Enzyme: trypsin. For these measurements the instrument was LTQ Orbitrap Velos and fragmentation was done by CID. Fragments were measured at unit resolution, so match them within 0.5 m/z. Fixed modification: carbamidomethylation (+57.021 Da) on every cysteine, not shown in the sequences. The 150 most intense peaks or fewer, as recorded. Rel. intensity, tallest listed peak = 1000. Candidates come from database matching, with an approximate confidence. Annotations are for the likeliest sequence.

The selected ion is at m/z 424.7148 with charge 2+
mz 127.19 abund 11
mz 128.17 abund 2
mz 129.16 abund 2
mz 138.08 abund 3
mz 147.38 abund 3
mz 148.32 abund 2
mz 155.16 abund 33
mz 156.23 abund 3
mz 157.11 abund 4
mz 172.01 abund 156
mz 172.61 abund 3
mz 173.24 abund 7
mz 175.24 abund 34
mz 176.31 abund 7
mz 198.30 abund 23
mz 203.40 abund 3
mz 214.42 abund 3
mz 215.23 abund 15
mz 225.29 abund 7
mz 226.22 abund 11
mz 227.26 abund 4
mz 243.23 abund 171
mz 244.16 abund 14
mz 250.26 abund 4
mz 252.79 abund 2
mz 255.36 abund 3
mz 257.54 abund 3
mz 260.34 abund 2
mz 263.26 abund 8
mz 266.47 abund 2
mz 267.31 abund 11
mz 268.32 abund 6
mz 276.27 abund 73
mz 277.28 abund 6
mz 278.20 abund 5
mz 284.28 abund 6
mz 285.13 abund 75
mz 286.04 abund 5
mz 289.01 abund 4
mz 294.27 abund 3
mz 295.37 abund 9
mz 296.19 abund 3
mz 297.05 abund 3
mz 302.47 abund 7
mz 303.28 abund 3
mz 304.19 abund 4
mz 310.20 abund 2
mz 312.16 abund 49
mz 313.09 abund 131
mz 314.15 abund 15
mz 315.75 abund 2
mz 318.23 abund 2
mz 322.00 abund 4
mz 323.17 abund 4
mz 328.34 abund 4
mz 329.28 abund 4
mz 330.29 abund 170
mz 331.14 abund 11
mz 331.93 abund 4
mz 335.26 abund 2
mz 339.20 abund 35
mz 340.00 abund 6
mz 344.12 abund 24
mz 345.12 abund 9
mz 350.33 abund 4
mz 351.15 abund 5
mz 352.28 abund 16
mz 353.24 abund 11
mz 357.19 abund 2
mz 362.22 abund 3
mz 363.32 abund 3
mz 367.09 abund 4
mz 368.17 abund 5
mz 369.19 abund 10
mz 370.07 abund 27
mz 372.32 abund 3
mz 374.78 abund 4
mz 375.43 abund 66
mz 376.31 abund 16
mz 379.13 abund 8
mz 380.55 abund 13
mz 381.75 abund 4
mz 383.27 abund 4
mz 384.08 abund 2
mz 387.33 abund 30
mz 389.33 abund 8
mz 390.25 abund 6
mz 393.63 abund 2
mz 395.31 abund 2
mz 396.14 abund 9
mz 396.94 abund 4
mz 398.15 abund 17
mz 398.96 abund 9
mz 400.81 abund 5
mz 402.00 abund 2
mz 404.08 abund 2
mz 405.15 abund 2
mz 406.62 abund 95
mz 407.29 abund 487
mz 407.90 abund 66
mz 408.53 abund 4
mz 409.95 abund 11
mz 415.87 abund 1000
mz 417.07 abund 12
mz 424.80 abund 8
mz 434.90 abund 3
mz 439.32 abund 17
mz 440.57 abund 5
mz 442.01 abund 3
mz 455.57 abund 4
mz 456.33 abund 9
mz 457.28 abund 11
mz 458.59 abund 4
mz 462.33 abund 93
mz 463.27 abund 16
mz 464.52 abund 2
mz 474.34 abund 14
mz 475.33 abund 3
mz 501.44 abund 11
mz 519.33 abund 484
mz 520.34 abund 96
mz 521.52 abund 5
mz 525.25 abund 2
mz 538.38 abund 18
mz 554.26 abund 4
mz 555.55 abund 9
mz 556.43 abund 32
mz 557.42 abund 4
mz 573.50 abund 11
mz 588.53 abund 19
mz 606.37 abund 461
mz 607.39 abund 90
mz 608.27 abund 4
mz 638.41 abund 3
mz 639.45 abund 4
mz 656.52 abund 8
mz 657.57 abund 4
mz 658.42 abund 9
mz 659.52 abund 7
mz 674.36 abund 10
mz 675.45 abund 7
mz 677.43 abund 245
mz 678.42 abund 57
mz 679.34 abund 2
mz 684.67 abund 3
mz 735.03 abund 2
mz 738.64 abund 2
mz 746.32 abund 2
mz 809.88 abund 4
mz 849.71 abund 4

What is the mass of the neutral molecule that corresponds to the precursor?
From (m/z − 1.00728) × 2 we get 847.415 Da.

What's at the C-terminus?
R (arginine).

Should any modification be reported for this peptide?
None.

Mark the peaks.
155.16 b2-17
172.01 b2
175.24 y1
243.23 b3
276.27 y2
312.16 b4-18
313.09 b4-17
330.29 b4
339.20 y7^2
375.43 y3
376.31 y3 13C
387.33 b5
415.87 precursor-18^2
462.33 y4
463.27 y4 13C
519.33 y5
520.34 y5 13C
556.43 b7-17
557.42 b7-17 13C
606.37 y6
607.39 y6 13C
677.43 y7
678.42 y7 13C

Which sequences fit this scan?
GNASGSVTR 99%

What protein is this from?
Aha1 domain protein (MXAN_5618, Q1D0R6), residues 72 to 80.

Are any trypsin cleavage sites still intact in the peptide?
No, none.

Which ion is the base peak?
For m/z 415.87, the assignment is precursor-18^2: the whole peptide after loss of water.

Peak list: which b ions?
b2, b3, b4 and b5.